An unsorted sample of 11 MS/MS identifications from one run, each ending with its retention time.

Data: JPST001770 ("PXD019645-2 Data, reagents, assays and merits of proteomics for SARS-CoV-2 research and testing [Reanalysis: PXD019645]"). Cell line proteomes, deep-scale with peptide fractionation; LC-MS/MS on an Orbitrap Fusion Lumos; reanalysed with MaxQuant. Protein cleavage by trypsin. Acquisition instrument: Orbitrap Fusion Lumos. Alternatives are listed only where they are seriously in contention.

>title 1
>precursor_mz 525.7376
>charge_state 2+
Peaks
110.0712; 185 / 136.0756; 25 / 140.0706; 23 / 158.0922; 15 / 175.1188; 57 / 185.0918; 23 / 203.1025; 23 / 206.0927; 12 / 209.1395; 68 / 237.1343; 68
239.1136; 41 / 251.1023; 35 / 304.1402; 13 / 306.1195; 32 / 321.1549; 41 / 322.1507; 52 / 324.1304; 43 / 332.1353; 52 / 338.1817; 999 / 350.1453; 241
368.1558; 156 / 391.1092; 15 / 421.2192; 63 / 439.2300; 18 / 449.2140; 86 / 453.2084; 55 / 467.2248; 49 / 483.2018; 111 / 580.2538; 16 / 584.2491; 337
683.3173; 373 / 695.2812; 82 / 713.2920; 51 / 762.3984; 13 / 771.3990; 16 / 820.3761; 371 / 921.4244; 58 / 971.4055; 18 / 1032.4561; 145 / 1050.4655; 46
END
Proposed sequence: ETHVMDYR
Match probability: 99%
Lower-ranked matches: none found
Matched peaks: 110.07 (imm H); 136.08 (imm Y); 158.09 (y1-NH3+); 175.12 (y1+); 203.10 (a2+); 209.14 (int(HV-CO)); 237.13 (int(HV)); 239.11 (int(TH)); 321.15 (y2-NH3+); 338.18 (y2+); 350.15 (b3-H2O+); 368.16 (b3+); 439.23 (a4+); 449.21 (b4-H2O+); 453.21 (y3+); 467.22 (b4+); 483.20 (int(HVMD)); 580.25 (b5-H2O+); 584.25 (y4+); 683.32 (y5+); 695.28 (b6-H2O+); 713.29 (b6+); 820.38 (y6+); 921.42 (y7+); 1050.47 (prec+)
RT: 4.9 min

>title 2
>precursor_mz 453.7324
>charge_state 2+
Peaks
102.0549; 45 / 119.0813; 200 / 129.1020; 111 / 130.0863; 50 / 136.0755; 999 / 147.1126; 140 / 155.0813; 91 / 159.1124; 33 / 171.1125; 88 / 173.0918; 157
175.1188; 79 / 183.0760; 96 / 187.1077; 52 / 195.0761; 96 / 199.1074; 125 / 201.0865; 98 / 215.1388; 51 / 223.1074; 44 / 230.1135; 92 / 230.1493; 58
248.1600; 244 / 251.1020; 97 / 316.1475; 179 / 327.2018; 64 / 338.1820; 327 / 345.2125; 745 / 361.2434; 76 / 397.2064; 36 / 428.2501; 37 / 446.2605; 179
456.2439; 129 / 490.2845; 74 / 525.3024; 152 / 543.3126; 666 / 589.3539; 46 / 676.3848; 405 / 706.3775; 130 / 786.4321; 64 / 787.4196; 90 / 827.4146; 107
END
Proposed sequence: EAYPTPTK
Match probability: 99%
Lower-ranked matches: none found
Matched peaks: 102.05 (a1+); 129.10 (y1-H2O+); 130.09 (y1-NH3+); 136.08 (imm Y); 147.11 (y1+); 171.11 (int(PT-CO)); 173.09 (a2+); 183.08 (b2-H2O+); 199.11 (int(PT)); 201.09 (b2+); 230.15 (y2-H2O+); 248.16 (y2+); 327.20 (y3-H2O+); 345.21 (y3+); 397.21 (int(PTPT)); 428.25 (y4-H2O+); 446.26 (y4+); 525.30 (y5-H2O+); 543.31 (y5+); 706.38 (y6+)
Likely co-fragmented peptide: TQSVEITK (2+, m/z 453.25): 230.11 (b2+); 361.24 (y3+); 490.28 (y4+); 589.35 (y5+); 676.38 (y6+)
RT: 4.9 min

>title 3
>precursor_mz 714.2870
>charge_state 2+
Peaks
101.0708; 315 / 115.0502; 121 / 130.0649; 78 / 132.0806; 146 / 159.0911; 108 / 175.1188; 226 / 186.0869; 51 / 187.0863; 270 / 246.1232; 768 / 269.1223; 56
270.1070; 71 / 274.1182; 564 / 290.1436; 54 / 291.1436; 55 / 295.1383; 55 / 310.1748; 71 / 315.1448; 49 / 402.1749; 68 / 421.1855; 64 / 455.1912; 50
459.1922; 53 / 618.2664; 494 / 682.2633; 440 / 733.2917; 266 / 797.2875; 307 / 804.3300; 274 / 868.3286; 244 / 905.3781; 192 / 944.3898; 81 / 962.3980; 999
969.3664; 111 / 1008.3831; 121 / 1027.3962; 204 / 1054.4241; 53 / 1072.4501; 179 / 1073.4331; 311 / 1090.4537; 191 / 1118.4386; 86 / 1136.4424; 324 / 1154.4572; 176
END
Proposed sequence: SWQGTADGGM(+15.99)MDR
Match probability: 90%
Lower-ranked matches: SWQGTADGGMM(+15.99)DR (confidence 5%)
Too few site-determining ions to place the modification firmly.
Matched peaks, taking the likeliest candidate: 101.07 (imm Q); 115.05 (int(GG)); 159.09 (imm W); 175.12 (y1+); 186.09 (int(QG)); 246.12 (a2+); 274.12 (b2+); 290.14 (y2+); 315.14 (int(WQ)); 402.17 (b3+); 421.19 (y3+); 459.19 (b4+); 618.27 (y6-CH4SO+); 682.26 (y6+); 733.29 (y7-CH4SO+); 797.29 (y7+); 804.33 (y8-CH4SO+); 868.33 (y8+); 905.38 (y9-CH4SO+); 962.40 (y10-CH4SO+); 969.37 (y9+); 1008.38 (y10-H2O+); 1090.45 (y11-CH4SO+); 1136.44 (y11-H2O+); 1154.46 (y11+)
RT: 6.1 min

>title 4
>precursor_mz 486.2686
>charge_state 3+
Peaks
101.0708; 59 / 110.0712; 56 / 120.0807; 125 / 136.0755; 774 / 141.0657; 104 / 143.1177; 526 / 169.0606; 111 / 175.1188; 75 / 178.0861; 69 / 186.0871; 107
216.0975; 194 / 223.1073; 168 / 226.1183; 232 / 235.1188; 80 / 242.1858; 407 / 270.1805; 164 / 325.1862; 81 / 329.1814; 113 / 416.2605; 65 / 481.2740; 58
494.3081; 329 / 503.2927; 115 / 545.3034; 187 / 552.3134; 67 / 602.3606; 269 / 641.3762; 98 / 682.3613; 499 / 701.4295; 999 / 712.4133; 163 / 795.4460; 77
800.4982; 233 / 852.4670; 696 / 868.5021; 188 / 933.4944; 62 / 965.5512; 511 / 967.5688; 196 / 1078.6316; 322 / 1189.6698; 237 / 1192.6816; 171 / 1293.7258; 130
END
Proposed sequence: YSQLLGLHEQLR
Match probability: 99%
Lower-ranked matches: none found
Matched peaks: 101.07 (imm Q); 110.07 (imm H); 136.08 (imm Y); 175.12 (y1+); 216.10 (int(SQ)); 223.11 (a2+); 329.18 (int(SQL)); 416.26 (y3+); 545.30 (y4+); 682.36 (y5+); 795.45 (y6+); 852.47 (y7+); 965.55 (y8+); 1078.63 (y9+); 1189.67 (y10-NH3+); 1293.73 (y11+)
RT: 9.4 min

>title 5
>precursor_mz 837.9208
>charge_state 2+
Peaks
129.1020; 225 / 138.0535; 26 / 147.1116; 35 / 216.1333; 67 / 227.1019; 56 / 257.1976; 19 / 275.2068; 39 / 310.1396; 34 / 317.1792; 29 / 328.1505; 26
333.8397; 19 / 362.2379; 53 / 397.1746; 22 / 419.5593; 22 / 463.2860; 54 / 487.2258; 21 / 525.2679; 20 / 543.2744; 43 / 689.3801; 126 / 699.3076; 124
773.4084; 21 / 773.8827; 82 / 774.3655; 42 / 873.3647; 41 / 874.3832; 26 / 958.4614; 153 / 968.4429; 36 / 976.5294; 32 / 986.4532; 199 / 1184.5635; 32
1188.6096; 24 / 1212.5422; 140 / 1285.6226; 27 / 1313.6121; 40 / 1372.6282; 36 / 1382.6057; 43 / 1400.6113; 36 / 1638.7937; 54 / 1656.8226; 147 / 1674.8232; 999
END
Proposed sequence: ENSRPDSSLPETSKK
Match probability: 99%
Lower-ranked matches: none found
Matched peaks: 129.10 (y1-H2O+); 147.11 (y1+); 257.20 (y2-H2O+); 275.21 (y2+); 310.14 (int(PET-H2O)); 317.18 (int(TSK)); 328.15 (int(PET)); 362.24 (y3+); 463.29 (y4+); 487.23 (b4+); 543.27 (int(PETSK)); 689.38 (y6+); 699.31 (b6+); 873.36 (b8+); 958.46 (a9+); 968.44 (b9-H2O+); 976.53 (y9+); 986.45 (b9+); 1188.61 (y11+); 1212.54 (b11+); 1313.61 (b12+); 1372.63 (a13+); 1382.61 (b13-H2O+); 1400.61 (b13+); 1674.82 (prec+)
RT: 3.4 min

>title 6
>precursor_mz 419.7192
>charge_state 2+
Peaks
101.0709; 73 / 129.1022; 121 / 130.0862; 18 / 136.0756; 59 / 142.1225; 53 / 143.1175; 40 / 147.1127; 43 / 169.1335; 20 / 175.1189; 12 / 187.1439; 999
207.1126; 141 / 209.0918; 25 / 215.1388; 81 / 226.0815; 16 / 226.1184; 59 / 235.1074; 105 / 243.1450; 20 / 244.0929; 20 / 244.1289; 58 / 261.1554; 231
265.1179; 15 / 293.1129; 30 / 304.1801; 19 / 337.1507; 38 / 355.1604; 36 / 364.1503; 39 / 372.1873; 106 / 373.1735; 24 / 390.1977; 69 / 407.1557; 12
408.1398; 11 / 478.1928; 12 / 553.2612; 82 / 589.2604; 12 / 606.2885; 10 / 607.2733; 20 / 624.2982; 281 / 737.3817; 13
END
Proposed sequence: TIAYENK
Match probability: 99%
Lower-ranked matches: none found
Matched peaks: 129.10 (y1-H2O+); 130.09 (y1-NH3+); 136.08 (imm Y); 147.11 (y1+); 187.14 (a2+); 207.11 (int(AY-CO)); 215.14 (b2+); 226.08 (int(EN-H2O)); 235.11 (int(AY)); 243.15 (y2-H2O+); 244.09 (int(EN)); 244.13 (y2-NH3+); 261.16 (y2+); 265.12 (int(YE-CO)); 293.11 (int(YE)); 364.15 (int(AYE)); 372.19 (y3-H2O+); 373.17 (y3-NH3+); 390.20 (y3+); 407.16 (int(YEN)); 478.19 (int(AYEN)); 553.26 (y4+); 606.29 (y5-H2O+); 607.27 (y5-NH3+); 624.30 (y5+); 737.38 (y6+)
RT: 4.3 min

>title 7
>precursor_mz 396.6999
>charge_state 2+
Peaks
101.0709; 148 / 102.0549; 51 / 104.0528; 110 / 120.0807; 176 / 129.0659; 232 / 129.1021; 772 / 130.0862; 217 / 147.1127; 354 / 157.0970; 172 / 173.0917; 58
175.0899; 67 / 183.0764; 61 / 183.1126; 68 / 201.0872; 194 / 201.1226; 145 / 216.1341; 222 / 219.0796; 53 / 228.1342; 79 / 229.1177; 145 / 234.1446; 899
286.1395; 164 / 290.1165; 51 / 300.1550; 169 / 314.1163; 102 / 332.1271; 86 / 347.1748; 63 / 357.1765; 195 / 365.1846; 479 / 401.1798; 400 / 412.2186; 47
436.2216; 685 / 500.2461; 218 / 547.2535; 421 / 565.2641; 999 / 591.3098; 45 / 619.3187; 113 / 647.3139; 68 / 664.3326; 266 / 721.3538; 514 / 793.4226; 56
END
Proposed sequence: AGVEAMSK
Match probability: 99%
Lower-ranked matches: none found
Matched peaks: 101.07 (a2+); 102.05 (imm E); 104.05 (imm M); 129.07 (b2+); 129.10 (y1-H2O+); 130.09 (y1-NH3+); 147.11 (y1+); 157.10 (int(GV)); 173.09 (int(EA-CO)); 183.08 (int(EA-H2O)); 201.09 (int(EA)); 201.12 (int(VE-CO)); 216.13 (y2-H2O+); 219.08 (int(MS)); 228.13 (b3+); 229.12 (int(VE)); 234.14 (y2+); 286.14 (int(GVE)); 290.12 (int(AMS)); 300.16 (int(VEA)); 314.12 (int(EAM-H2O)); 332.13 (int(EAM)); 347.17 (y3-H2O+); 357.18 (b4+); 365.18 (y3+); 436.22 (y4+); 547.25 (y5-H2O+); 565.26 (y5+); 664.33 (y6+); 721.35 (y7+)
RT: 4.2 min

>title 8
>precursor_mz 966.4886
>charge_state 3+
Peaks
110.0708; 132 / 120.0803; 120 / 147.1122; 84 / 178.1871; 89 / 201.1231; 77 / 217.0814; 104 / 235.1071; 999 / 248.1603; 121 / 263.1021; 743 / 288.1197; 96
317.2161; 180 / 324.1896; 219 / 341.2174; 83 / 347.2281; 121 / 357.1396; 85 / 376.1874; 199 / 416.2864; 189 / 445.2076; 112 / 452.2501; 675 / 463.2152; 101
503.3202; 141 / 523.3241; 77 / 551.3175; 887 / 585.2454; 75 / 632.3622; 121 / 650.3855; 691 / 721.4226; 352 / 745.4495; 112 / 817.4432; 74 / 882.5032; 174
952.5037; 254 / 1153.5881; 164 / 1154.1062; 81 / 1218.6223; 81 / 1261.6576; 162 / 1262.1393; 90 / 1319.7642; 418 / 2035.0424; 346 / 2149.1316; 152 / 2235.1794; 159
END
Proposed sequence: DFLSEASIMGQFDHPNIIHLEGVVTK
Match probability: 99%
Lower-ranked matches: none found
Matched peaks: 110.07 (imm H); 120.08 (imm F); 147.11 (y1+); 201.12 (int(LS)); 217.08 (int(SE)); 235.11 (a2+); 248.16 (y2+); 263.10 (b2+); 288.12 (int(SEA)); 341.22 (int(NII)); 347.23 (y3+); 376.19 (b3+); 445.21 (b4-H2O+); 463.22 (b4+); 503.32 (y5+); 632.36 (y6+); 745.45 (y7+); 882.50 (y8+); 952.50 (y17++); 1153.59 (y21++); 1261.66 (y23++); 1319.76 (y12+); 2035.04 (y18+); 2235.18 (y20+)
RT: 16.1 min

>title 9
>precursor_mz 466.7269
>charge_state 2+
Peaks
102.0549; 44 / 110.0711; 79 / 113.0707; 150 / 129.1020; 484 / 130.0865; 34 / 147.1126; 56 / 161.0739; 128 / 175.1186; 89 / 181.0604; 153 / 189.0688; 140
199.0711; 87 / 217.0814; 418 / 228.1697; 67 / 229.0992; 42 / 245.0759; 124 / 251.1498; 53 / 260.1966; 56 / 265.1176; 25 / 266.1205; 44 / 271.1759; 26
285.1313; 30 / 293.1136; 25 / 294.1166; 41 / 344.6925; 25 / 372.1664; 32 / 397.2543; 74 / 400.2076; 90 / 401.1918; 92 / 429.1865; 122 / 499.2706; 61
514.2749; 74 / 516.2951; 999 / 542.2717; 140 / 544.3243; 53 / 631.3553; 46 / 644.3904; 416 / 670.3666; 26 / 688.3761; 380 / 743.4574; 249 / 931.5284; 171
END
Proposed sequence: DEGSFHLK
Match probability: 99%
Lower-ranked matches: none found
Matched peaks: 102.05 (imm E); 110.07 (imm H); 129.10 (y1-H2O+); 130.09 (y1-NH3+); 147.11 (y1+); 217.08 (a2+); 245.08 (b2+); 260.20 (y2+); 344.69 (y6++); 372.17 (int(SFH)); 397.25 (y3+); 400.21 (y7-H2O++); 429.19 (int(GSFH)); 544.32 (y4+); 631.36 (y5+); 670.37 (y6-H2O+); 688.38 (y6+)
RT: 5.9 min

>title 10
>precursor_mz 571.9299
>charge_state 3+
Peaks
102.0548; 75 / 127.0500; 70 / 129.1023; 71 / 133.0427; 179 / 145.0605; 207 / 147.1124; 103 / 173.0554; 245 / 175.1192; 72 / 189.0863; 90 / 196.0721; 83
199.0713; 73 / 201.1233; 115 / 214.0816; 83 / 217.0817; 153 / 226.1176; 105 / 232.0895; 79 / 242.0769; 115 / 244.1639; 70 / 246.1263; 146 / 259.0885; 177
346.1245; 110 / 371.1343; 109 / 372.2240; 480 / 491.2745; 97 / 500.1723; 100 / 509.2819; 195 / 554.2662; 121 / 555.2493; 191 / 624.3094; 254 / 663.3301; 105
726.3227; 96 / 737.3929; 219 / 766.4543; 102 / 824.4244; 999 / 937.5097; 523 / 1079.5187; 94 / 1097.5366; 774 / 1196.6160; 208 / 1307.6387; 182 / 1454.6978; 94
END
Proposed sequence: DGSEEVC(+57.02)LSIDHPQK
Match probability: 99%
Lower-ranked matches: none found
Matched peaks: 102.05 (imm E); 129.10 (y1-H2O+); 133.04 (imm C(cam)); 145.06 (a2+); 147.11 (y1+); 173.06 (b2+); 189.09 (int(SE-CO)); 199.07 (int(SE-H2O)); 201.12 (int(LS)); 217.08 (int(SE)); 226.12 (int(PQ)); 232.09 (a3+); 242.08 (b3-H2O+); 346.12 (int(SEE)); 372.22 (y3+); 491.27 (y4-H2O+); 509.28 (y4+); 624.31 (y5+); 663.33 (y11++); 737.39 (y6+); 824.42 (y7+); 937.51 (y8+); 1097.54 (y9+); 1196.62 (y10+); 1307.64 (y11-H2O+); 1454.70 (y12+)
RT: 8.1 min

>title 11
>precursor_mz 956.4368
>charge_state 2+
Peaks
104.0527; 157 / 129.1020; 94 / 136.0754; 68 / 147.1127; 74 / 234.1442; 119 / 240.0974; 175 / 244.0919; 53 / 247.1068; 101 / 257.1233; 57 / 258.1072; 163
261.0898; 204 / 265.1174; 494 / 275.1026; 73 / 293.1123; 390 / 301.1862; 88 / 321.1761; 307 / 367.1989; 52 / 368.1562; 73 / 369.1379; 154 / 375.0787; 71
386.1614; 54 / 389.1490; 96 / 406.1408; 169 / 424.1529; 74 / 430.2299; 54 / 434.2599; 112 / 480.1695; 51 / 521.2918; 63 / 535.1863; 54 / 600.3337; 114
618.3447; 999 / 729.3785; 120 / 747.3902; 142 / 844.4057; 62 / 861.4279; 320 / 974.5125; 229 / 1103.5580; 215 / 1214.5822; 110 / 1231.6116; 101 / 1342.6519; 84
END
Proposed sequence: EYMEQQEINEPSLSSK
Match probability: 99%
Lower-ranked matches: none found
Matched peaks: 104.05 (imm M); 129.10 (y1-H2O+); 136.08 (imm Y); 147.11 (y1+); 234.14 (y2+); 240.10 (int(EQ-H2O)); 244.09 (int(NE)); 257.12 (int(QQ)); 258.11 (int(EQ)); 261.09 (int(ME)); 265.12 (a2+); 275.10 (b2-H2O+); 293.11 (b2+); 321.18 (y3+); 389.15 (int(MEQ)); 406.14 (b3-H2O+); 424.15 (b3+); 434.26 (y4+); 521.29 (y5+); 535.19 (b4-H2O+); 600.33 (y6-H2O+); 618.34 (y6+); 729.38 (y7-H2O+); 747.39 (y7+); 844.41 (y8-NH3+); 861.43 (y8+); 974.51 (y9+); 1103.56 (y10+); 1214.58 (y11-NH3+); 1231.61 (y11+); 1342.65 (y12-NH3+)
RT: 9.2 min